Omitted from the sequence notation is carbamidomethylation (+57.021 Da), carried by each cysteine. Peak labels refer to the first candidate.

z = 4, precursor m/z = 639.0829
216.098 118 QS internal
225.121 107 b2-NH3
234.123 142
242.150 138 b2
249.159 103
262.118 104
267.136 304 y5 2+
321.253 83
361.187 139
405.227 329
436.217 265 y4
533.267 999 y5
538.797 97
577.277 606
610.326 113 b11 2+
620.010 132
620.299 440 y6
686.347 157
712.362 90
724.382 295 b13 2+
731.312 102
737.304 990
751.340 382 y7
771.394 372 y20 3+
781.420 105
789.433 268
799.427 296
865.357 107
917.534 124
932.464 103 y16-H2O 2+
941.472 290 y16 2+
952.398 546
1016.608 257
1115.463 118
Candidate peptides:
1. LQSSQKPLEAHLDLK(gg)MSPSSSR, 0.90
Modifications: a diglycine remnant of ubiquitin on K15 | Precursor error: +0.3 ppm | Taxon: Mus musculus | Stretches of unproven order: L1-Q2, S3-K6, P7-H11, L12-D13, L14-K15, S19-R22

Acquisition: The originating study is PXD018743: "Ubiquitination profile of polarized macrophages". The material is from Mus musculus. Conditions of this sample: material: macrophages; treatment: vehicle (PBS); extract: K-ε-GG ubiquitin remnant peptide enrichment. The sample was digested using trypsin. Instrument and fragmentation method: Q Exactive, HCD.